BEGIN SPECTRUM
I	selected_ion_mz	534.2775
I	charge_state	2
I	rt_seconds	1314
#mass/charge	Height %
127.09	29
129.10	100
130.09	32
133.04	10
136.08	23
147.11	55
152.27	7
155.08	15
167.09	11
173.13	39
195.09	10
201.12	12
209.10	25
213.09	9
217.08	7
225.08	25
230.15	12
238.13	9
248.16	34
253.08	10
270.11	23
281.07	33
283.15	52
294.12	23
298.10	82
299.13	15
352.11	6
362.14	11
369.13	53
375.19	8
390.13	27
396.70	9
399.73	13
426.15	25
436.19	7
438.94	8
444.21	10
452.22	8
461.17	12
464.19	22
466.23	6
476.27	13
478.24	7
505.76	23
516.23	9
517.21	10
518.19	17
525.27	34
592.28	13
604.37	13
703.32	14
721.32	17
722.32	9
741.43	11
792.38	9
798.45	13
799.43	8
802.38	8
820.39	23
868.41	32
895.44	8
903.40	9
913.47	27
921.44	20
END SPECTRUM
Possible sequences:
#1 GPDGHKEVTK	99%
Mods: none | Molecular formula: C45H74N14O16 | Calculated mass: 1066.5407 Da | Intensity explained: 45% | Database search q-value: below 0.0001 | Protein match: Fibrinogen alpha chain (FGA, P02671) | Position in protein: 471-480 | Protein's organism: Homo sapiens | Neutral mass: 1066.540 Da
Labelled peaks:
- 127.09: a2
- 129.10: y1-H2O
- 130.09: y1-NH3
- 147.11: y1
- 155.08: b2
- 230.15: y2-H2O
- 248.16: y2
- 270.11: b3
- 399.73: y7++
- 436.19: a5
- 452.22: b9-H2O++
- 464.19: b5
- 476.27: y4
- 505.76: y9++
- 525.27: prec-H2O++
- 592.28: b6
- 604.37: y5
- 703.32: b7-H2O
- 721.32: b7
- 741.43: y6
- 798.45: y7
- 802.38: b8-H2O
- 820.39: b8
- 913.47: y8
- 921.44: b9

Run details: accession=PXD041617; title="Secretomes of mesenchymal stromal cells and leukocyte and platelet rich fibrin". Species of origin: Homo sapiens. Sample conditions: material: L-PRF conditioned medium; extract: conditioned medium, 3 kDa ultrafiltration. The protease used was trypsin. The fragmentation method was HCD, and the measurements were made on LTQ Orbitrap Elite.